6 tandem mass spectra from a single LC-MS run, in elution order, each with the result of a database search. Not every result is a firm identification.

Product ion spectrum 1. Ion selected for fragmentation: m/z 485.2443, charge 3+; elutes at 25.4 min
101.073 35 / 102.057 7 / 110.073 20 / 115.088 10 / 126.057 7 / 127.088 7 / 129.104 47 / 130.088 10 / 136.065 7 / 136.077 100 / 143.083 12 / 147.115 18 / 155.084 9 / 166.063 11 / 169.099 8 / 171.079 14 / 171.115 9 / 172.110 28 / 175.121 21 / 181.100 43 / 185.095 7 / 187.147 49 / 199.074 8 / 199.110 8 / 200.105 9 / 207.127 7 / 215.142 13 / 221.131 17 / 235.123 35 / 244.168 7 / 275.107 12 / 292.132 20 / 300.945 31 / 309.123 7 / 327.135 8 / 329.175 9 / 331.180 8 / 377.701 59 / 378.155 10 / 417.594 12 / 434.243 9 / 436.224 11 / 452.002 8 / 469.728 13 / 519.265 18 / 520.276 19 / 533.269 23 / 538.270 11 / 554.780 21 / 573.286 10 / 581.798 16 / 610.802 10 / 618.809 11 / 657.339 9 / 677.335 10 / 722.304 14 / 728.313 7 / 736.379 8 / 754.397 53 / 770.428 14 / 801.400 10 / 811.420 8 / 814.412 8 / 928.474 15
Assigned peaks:
147.115: y1 +K
436.224: y3 +SW[Oxidation]
573.286: y4 +H
928.474: y8
533.269: y9++ +H
581.798: y10++ +P
292.132: b2 +YQ
129.104: y1-H2O
130.088: y1-NH3
331.180: y2-H2O
275.107: b2-NH3
101.073: imm. Q
110.073: imm. H
136.077: imm. Y
Candidate peptides:
* YQPHNVAAHSW[Oxidation]K 0.75
Neutral mass: 1452.711 Da

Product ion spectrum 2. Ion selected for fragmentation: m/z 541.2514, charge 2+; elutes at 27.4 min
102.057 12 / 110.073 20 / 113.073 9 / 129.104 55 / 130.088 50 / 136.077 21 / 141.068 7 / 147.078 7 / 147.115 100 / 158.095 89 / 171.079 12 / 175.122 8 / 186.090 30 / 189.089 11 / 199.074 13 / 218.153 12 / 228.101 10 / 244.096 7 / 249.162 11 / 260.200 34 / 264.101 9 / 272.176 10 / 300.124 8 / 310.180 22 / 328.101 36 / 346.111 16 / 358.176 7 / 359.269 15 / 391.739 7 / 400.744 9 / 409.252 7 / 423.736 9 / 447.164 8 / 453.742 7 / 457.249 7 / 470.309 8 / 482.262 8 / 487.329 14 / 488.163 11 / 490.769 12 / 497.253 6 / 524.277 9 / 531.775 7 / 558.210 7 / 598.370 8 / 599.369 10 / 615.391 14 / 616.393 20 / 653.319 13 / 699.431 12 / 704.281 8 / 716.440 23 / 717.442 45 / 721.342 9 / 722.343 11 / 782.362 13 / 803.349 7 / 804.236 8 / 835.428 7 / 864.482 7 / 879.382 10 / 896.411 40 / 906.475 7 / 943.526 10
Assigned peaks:
147.115: y1 +K
310.180: y2 +Y
409.252: y3 +V
524.277: y4 +D
653.319: y5 +E
782.362: y6 +E
896.411: y7 +N
186.090: b2 +[Carbamidomethyl]-GA
558.210: b5 +NEE
129.104: y1-H2O
130.088: y1-NH3
879.382: y7-NH3
158.095: a2
102.057: imm. E
136.077: imm. Y
Candidate peptides:
* [Carbamidomethyl]-GANEEDVYK 0.70
Neutral mass: 1080.488 Da

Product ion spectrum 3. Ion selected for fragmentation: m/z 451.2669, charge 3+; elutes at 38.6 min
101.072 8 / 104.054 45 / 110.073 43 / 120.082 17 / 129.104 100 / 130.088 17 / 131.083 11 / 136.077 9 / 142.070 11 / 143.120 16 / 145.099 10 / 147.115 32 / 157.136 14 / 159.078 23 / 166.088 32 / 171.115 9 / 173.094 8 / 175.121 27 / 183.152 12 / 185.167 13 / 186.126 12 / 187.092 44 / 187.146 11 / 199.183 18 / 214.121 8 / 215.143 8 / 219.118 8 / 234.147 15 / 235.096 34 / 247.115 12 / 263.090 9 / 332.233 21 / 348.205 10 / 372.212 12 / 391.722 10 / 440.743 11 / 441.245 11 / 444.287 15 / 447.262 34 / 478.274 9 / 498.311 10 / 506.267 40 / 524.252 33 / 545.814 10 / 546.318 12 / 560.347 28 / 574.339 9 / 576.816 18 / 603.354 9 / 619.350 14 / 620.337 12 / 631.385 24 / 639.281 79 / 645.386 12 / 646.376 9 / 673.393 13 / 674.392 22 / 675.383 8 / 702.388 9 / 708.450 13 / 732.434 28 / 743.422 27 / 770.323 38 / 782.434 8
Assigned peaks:
147.115: y1 +K
332.233: y3 +GK
447.262: y4 +D
560.347: y5 +I
631.385: y6 +A
732.434: y7 +T
506.267: b4
619.350: b5 +I
129.104: y1-H2O
130.088: y1-NH3
702.388: b6-H2O
478.274: a4
136.077: imm. Y
Candidate peptides:
* KYDVITAIDGKK picked at isotope +1 0.99
Modifications: none
Bonds covered: 7 of 11
Protein: Trypsin-like peptidase domain-containing protein (KII88_08475, A0AB35G195)
Residues: 325-336
Neutral mass: 1350.779 Da (M+1 peak)
Order not fixed by the main ion series: K1-V4, G10-K11

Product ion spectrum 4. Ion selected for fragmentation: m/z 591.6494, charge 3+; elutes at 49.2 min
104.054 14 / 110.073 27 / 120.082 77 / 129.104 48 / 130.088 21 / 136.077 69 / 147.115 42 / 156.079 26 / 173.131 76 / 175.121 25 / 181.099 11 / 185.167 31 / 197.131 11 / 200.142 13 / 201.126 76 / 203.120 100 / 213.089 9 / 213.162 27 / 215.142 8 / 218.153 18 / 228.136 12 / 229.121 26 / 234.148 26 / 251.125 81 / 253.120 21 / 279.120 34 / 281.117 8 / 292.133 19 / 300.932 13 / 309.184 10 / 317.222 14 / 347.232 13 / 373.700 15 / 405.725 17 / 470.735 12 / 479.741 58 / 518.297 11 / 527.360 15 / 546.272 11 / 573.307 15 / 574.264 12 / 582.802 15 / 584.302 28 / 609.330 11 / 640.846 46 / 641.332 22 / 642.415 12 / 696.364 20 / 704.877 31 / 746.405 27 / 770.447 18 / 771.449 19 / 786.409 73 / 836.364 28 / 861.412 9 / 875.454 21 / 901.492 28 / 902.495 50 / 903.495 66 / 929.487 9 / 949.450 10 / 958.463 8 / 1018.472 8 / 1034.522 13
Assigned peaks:
175.121: y1 +R
405.725: y6++
584.302: y9++ +LED
640.846: y10++ +L
704.877: y11++ +Q
786.409: y12++ +Y
201.126: b2 +SL
696.364: y11-NH3++
173.131: a2
110.073: imm. H
136.077: imm. Y
Candidate peptides:
* SLYQLLEDDRLNHR picked at isotope +1 0.90
Modifications: none
Bonds covered: 6 of 13
Neutral mass: 1771.926 Da (M+1 peak)
Order not fixed by the main ion series: S1-L2, L6-D8, D9-H13

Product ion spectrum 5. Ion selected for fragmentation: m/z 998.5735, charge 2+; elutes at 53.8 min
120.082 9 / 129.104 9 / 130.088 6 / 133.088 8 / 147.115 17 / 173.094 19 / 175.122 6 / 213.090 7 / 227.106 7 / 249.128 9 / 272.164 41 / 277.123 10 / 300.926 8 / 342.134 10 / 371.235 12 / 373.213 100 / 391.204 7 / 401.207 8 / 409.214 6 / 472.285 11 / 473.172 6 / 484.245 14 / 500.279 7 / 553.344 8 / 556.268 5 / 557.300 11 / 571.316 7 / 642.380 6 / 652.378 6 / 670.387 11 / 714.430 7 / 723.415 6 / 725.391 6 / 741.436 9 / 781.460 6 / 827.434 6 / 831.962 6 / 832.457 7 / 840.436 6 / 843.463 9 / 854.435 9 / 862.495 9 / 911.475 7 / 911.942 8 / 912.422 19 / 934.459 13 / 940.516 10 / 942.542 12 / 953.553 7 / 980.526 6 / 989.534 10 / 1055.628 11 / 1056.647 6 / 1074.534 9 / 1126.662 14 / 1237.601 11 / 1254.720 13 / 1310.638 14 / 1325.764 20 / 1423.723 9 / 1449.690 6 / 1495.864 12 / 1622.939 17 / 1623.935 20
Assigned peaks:
147.115: y1 +K
373.213: y3 +PE
472.285: y4 +V
714.430: y6 +NK
843.463: y7 +E
942.542: y8 +V
1055.628: y9 +I
1126.662: y10 +A
1254.720: y11 +Q
1325.764: y12 +A
1495.864: y14 +GL
862.495: y16++ +VE
173.094: b2 +TA
272.164: b3 +V
371.235: b4 +V
500.279: b5 +E
557.300: b6 +G
670.387: b7 +L
940.516: b10 +AQA
1622.939: b16
129.104: y1-H2O
130.088: y1-NH3
652.378: b7-H2O
723.415: b8-H2O
227.106: internal PE
1623.935: b16 isotope
Candidate peptides:
* TAVVEGLAQAIVENKVPEK picked at isotope +1 0.99
Modifications: none
Bonds covered: 15 of 18
Neutral mass: 1995.132 Da (M+1 peak)
Order not fixed by the main ion series: T1-A2, N14-K15, P17-E18

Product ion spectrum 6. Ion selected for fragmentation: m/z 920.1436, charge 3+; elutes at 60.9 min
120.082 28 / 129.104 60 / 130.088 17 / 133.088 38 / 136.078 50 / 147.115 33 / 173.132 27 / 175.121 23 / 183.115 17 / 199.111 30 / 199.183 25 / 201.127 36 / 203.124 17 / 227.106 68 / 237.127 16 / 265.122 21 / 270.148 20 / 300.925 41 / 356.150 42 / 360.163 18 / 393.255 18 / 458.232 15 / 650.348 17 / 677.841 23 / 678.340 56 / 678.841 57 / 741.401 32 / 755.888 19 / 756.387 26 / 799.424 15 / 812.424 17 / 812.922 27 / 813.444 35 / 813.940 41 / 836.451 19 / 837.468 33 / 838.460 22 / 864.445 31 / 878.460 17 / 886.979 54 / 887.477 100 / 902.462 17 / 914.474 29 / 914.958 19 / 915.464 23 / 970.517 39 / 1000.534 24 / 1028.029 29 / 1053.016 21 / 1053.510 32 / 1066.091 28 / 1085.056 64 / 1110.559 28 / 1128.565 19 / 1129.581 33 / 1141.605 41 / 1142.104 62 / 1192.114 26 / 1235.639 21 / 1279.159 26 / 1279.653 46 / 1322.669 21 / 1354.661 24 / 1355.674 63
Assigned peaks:
175.121: y1 +R
902.462: y8
741.401: y14++
864.445: y16++ +MD
970.517: y18++ +VI
1028.029: y19++ +D
1085.056: y20++ +N
1141.605: y21++ +L
1192.114: y22++ +T
1235.639: y23++ +S
1279.159: y24++ +S
1322.669: y25++ +S
201.127: b2 +IS
1279.653: y12-H2O
183.115: b2-H2O
270.148: b3-H2O
458.232: b5-H2O
173.132: a2
360.163: internal IMD
1142.104: y21++ isotope
Candidate peptides:
* ISSSTLNDVIMDAIAINPTPSDNGRR picked at isotope +1 0.90
Modifications: none
Bonds covered: 12 of 25
Neutral mass: 2757.409 Da (M+1 peak)
Order not fixed by the main ion series: V9-I10, M11-D12, A13-P18, T19-R25

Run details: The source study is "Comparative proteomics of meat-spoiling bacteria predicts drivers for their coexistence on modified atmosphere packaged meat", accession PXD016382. Experimental condition: material: bacterial cells; medium: meat simulation medium; time: exponential growth phase. Enzymatic digestion was performed using trypsin. Precursors were fragmented using HCD; instrument: Q Exactive HF-X.